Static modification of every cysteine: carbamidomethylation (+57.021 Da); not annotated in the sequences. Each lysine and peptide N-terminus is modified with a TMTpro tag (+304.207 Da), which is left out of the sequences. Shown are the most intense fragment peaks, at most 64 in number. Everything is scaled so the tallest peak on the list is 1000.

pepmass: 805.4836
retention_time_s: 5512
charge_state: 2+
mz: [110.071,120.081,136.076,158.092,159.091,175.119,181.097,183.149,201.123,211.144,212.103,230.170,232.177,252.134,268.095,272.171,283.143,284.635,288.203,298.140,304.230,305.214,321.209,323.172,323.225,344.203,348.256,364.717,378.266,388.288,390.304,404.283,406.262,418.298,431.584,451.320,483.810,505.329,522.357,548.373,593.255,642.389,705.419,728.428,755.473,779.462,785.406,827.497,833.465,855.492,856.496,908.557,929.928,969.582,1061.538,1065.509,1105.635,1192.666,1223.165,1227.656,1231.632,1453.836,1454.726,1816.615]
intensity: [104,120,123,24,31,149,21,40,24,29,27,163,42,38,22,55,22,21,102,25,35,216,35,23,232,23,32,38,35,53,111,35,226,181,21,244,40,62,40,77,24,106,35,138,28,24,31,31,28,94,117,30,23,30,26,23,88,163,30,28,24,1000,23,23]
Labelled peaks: {"175.119": "y1 +R", "288.203": "y2 +L", "855.492": "y7", "1105.635": "y9 +HL", "1192.666": "y10 +S", "418.298": "b1 +I", "505.329": "b2 +S", "642.389": "b3 +H", "755.473": "b4 +L", "158.092": "y1-NH3", "390.304": "a1", "110.071": "imm H", "305.214": "intact tag"}
ID: ISHLPLVEELR [0.99]
Error: +0.2 ppm | Taxon: Mus musculus | Measured neutral mass: 1608.953 Da | Stretches of unproven order: P5-E9

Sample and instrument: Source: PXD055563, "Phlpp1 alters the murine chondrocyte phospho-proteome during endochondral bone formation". Sample species: Mus musculus. Proteolysis was carried out with trypsin. Data acquired on Orbitrap Fusion Lumos.